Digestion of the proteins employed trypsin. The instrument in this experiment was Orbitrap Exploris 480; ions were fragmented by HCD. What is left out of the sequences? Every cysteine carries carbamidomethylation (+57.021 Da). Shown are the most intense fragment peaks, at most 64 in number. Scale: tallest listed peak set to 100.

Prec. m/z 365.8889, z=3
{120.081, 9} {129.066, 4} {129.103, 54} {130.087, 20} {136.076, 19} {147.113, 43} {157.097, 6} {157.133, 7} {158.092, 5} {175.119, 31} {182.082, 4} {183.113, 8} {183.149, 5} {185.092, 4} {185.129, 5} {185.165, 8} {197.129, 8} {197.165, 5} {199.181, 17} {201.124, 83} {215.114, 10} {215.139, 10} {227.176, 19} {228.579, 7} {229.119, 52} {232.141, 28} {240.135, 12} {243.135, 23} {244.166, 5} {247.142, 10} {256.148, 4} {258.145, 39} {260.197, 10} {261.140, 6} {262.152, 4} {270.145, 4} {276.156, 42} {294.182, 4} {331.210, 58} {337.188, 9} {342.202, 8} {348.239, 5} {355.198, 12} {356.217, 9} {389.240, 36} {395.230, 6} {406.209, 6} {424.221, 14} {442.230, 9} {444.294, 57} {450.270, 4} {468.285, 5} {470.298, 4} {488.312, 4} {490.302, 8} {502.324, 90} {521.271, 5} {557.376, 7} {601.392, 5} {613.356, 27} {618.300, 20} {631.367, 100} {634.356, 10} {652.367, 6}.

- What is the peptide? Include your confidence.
  EKPSPLLVGR
Confidence: 99%

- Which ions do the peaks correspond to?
  y1+ at 175.119; y2+ at 232.141; y3+ at 331.210; y4+ at 444.294; y5+ at 557.376; b2+ at 258.145; b3+ at 355.198; b4+ at 442.230; b5++ at 270.145; b6+ at 652.367; y1-NH3+ at 158.092; y2-NH3+ at 215.114; b2-H2O+ at 240.135; b3-H2O+ at 337.188; b4-H2O+ at 424.221; b5-H2O+ at 521.271; b5-H2O++ at 261.140; b6-H2O+ at 634.356; int. PSPL at 395.230

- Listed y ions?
  y1, y2, y3, y4 and y5.